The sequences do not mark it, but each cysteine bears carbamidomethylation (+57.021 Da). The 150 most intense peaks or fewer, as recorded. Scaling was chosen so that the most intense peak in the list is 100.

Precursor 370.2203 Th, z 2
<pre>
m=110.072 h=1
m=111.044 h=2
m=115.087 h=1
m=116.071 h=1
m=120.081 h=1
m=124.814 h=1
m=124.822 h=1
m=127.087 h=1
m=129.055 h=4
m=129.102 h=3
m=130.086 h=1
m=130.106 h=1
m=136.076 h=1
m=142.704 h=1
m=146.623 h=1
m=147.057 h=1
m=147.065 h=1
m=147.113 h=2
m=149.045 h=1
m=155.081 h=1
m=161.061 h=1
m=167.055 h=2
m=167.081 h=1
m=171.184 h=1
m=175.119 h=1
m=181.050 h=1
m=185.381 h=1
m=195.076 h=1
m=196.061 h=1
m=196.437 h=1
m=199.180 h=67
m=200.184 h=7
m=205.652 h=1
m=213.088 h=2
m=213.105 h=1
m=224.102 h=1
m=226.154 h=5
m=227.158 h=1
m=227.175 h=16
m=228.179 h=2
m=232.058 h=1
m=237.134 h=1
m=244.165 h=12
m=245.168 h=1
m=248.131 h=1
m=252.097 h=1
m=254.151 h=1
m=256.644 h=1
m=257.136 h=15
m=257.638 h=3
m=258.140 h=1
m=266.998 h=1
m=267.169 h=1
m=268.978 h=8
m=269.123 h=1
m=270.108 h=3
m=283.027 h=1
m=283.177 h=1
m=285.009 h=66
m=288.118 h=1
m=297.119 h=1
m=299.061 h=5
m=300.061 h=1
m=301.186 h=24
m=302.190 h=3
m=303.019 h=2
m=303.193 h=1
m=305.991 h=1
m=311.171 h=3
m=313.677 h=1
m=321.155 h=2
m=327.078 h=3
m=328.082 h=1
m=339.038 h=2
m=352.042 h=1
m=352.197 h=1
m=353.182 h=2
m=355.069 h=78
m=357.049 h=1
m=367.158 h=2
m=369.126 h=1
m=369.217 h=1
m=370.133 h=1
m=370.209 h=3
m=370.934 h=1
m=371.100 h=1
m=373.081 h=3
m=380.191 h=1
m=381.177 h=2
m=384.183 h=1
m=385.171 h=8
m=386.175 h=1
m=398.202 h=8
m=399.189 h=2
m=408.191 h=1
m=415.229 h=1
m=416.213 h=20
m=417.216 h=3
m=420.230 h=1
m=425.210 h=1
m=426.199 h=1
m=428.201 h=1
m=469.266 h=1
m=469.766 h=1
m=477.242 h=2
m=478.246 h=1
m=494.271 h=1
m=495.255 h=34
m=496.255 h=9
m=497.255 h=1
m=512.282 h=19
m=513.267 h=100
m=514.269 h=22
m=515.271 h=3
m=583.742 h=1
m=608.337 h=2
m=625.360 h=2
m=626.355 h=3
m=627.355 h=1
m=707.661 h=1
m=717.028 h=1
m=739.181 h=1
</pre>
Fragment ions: int GP-CO 127.087, y1-H2O 129.102, y1-NH3 130.086, y1-H2O iso1 130.106, y1 147.113, int GP 155.081, a2 199.180, a2 iso1 200.184, int PN(+0.98) 213.088, y2-H2O 226.154, y2-H2O iso1 227.158, b2 227.175, b2 iso1 228.179, y2 244.165, y2 iso1 245.168, y5 2+ 257.136, y5 2+ iso1 257.638, y5 2+ iso2 258.140, int PN(+0.98)G 270.108, y3-H2O 283.177, y3 301.186, y3 iso1 302.190, y3 iso2 303.193, y6 2+ 313.677, y4-H2O 398.202, y4-NH3 399.189, y4 416.213, y4 iso1 417.216, y5 513.267, y5 iso1 514.269, y5 iso2 515.271, y6 626.355, y6 iso1 627.355
Ranked matches:
1. ILPN(+0.98)GPK (99%)
Modifications: deamidation on N4
Formula: C34H58N8O10
Share of listed intensity explained: 53%
Observed mass: 738.426 Da

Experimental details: The biological source of the sample is Homo sapiens. Cleavage enzyme: trypsin. The spectra were recorded with HCD fragmentation.